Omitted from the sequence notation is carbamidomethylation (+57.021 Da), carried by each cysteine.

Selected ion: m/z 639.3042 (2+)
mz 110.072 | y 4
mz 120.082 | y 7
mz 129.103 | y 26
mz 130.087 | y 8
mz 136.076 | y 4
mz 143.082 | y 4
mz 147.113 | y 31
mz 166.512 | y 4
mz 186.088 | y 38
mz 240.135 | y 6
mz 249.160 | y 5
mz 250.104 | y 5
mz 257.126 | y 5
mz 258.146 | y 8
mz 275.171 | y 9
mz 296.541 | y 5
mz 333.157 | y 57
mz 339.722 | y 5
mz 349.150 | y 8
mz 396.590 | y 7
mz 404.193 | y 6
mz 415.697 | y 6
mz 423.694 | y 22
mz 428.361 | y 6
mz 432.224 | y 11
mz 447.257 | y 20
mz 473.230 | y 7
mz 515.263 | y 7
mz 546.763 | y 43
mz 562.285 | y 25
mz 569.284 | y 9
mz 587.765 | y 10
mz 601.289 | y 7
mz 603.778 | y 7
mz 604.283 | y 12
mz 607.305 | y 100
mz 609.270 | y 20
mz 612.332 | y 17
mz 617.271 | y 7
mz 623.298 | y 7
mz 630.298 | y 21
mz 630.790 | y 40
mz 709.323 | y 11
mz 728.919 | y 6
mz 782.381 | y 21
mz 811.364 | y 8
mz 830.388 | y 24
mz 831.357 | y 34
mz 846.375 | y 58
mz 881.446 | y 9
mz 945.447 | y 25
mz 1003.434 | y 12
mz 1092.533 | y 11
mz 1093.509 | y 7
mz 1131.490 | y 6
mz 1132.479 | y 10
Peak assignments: {"110.072": "immonium H", "120.082": "immonium F", "129.103": "y1-H2O", "130.087": "y1-NH3", "147.113": "y1", "186.088": "b2", "258.146": "y2-NH3", "275.171": "y2", "333.157": "b3", "423.694": "y7++", "432.224": "b4", "447.257": "y4", "473.230": "y8++", "546.763": "y9++", "562.285": "y5", "569.284": "b5", "603.778": "y10++", "607.305": "parent-CH4SO++", "630.298": "parent-H2O++", "630.790": "parent-NH3++", "709.323": "y6", "782.381": "y7-CH4SO", "831.357": "b7", "846.375": "y7", "881.446": "y8-CH4SO", "945.447": "y8", "1003.434": "b9", "1131.490": "b10"}
Shortlist: {"ANFVHM(ox)DTAQK": "99%"}
Modified residues: oxidation on M6; Molecular formula: C54H84N16O18S; Theoretical neutral mass: 1276.5870 Da; Precursor error: +5.3 ppm; Matched intensity: 75%; Bond coverage: 9 of 10; Protein: Calcium/calmodulin-dependent protein kinase type IV (CAMK4, Q16566); Species: Homo sapiens; Observed mass: 1276.594 Da

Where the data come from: Sample organism: Homo sapiens. For these spectra the fragmentation method was HCD.